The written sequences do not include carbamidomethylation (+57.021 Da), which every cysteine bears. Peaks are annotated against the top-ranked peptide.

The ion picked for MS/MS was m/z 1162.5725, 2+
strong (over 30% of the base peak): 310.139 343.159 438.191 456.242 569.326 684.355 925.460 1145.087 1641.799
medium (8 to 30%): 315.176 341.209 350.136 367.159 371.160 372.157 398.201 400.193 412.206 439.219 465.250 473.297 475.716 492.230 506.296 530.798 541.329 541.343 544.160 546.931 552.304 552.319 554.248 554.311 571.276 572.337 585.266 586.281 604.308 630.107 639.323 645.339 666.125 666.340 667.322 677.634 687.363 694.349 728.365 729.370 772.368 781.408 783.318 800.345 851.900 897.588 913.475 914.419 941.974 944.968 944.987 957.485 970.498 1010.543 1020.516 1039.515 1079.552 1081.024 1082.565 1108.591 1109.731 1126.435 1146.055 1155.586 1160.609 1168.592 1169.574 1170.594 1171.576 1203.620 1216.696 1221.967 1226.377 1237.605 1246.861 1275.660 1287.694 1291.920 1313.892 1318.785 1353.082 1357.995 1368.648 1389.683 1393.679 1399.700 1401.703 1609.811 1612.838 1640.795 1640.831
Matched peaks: y2 at 310.139, y3 at 367.159, y4 at 438.191, y5 at 585.266, y7 at 800.345, y12 at 1399.700, y15 at 1640.795, b3 at 343.159, b4 at 456.242, b5 at 569.326, b6 at 684.355, b7 at 781.408, b9 at 925.460, b11 at 1169.574, y3-NH3 at 350.136, y7-NH3 at 783.318, b4-NH3 at 439.219, b5-NH3 at 552.304, b6-H2O at 666.340, b6-NH3 at 667.322, b13-H2O at 1393.679, a5 at 541.329
Best hit: IDNLIDPGSPFLELSQFAGYQ [99%]
Mods: none | Calculated mass: 2323.1372 Da | Matched intensity: 37% | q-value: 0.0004 | Species: Homo sapiens | Peptide ends: one end was not made by the enzyme | Order taken from the database: I1-N3, G8-S9, P10-F11, L12-L14, S15-Q16, Y20-Q21

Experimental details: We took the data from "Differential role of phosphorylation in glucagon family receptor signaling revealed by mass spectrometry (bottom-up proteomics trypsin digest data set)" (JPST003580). Source organism: Homo sapiens. Sample details: strain: FreeStyle 293-F; material: cells; treatment: glucagon (1-29); dose: 1 µM; time: 10 min. The sample was digested using trypsin.